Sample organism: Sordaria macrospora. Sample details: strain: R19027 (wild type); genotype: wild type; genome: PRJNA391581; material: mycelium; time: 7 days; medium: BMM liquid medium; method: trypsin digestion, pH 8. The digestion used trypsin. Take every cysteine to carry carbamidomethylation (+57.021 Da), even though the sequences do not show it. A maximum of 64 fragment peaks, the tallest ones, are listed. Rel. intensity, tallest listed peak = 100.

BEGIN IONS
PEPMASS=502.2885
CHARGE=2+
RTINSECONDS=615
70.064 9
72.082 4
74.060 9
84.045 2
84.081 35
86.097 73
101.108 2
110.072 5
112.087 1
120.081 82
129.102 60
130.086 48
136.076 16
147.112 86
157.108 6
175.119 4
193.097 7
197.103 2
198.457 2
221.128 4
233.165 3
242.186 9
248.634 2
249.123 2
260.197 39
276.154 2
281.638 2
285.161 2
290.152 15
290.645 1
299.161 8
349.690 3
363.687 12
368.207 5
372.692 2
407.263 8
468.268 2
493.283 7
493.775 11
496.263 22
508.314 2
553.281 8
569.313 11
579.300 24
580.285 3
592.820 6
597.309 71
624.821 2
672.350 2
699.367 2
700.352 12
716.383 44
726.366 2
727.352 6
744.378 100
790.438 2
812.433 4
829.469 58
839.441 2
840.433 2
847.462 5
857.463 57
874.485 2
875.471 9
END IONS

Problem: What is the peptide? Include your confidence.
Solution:
- RGPGQTFLK (secure)

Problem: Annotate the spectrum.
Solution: 70.06 -> immonium P, 74.06 -> immonium T, 84.05 -> immonium Q-NH3, 84.08 -> immonium K-NH3, 86.10 -> immonium L/I, 101.11 -> immonium K, 112.09 -> immonium R-NH3, 120.08 -> immonium F, 129.10 -> y1-H2O, 130.09 -> y1-NH3, 147.11 -> y1, 197.10 -> b2-NH3, 221.13 -> internal TF-CO, 242.19 -> y2-H2O, 248.63 -> b5++, 249.12 -> internal TF, 260.20 -> y2, 290.15 -> b6-H2O++, 290.65 -> b6-NH3++, 299.16 -> b6++, 363.69 -> b7-H2O++, 368.21 -> b4, 372.69 -> b7++, 407.26 -> y3, 468.27 -> a5, 493.28 -> precursor-H2O++, 493.78 -> precursor-NH3++, 496.26 -> b5, 508.31 -> y4, 569.31 -> a6, 579.30 -> b6-H2O, 580.29 -> b6-NH3, 597.31 -> b6, 716.38 -> a7, 726.37 -> b7-H2O, 727.35 -> b7-NH3, 744.38 -> b7, 790.44 -> y7, 829.47 -> a8, 840.43 -> b8-NH3, 847.46 -> y8, 857.46 -> b8

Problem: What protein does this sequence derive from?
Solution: Ras-GAP domain-containing protein (SMACR_06397, A0A8S8ZC67), residues 228 to 236.